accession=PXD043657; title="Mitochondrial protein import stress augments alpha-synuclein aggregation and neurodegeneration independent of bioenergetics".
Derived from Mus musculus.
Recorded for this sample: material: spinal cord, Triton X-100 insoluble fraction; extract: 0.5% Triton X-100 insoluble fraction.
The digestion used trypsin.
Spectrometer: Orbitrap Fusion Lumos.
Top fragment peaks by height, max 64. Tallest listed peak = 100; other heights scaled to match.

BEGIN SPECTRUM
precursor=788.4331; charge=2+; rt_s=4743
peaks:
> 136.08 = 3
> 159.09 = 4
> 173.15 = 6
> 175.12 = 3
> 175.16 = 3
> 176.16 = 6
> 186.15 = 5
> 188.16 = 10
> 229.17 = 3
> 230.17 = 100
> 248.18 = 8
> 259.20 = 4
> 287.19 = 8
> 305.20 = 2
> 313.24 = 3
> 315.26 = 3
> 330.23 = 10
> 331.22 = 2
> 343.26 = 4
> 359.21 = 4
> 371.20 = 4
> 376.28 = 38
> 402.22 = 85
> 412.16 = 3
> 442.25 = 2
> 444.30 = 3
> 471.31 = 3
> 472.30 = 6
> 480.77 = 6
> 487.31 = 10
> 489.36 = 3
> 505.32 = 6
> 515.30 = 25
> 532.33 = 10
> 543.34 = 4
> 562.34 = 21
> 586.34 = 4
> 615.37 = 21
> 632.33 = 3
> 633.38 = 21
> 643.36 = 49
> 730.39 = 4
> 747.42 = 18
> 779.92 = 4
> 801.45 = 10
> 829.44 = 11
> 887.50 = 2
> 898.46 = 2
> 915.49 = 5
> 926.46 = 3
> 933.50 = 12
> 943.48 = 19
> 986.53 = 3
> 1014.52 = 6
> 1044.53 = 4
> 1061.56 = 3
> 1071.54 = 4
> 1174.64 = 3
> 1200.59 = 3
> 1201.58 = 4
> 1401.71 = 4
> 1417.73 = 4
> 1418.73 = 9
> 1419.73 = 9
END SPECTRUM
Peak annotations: 376.28 -> y1, 505.32 -> y2, 562.34 -> y3, 633.38 -> y4, 747.42 -> y5, 933.50 -> y6, 1061.56 -> y7, 1174.64 -> y8, 287.19 -> b1, 402.22 -> b2, 515.30 -> b3, 643.36 -> b4, 829.44 -> b5, 943.48 -> b6, 1014.52 -> b7, 1071.54 -> b8, 1200.59 -> b9, 615.37 -> y4-H2O, 730.39 -> y5-NH3, 915.49 -> y6-H2O, 1044.53 -> y7-NH3, 926.46 -> b6-NH3, 259.20 -> a1, 487.31 -> a3, 801.45 -> a5, 986.53 -> a7, 779.92 -> precursor-NH3++, 159.09 -> W immonium, 230.17 -> cleaved tag, 1201.58 -> b9 isotope
Rank 1: (tmt)-GDLQWNAGEK(tmt) [0.99]
Molecular formula: C64[13C]8H112N16[15N]2O21
Precursor error: +3.7 ppm
Backbone bonds with an ion: 9 of 9
Protein's organism: Mus musculus
Neutral mass: 1574.852 Da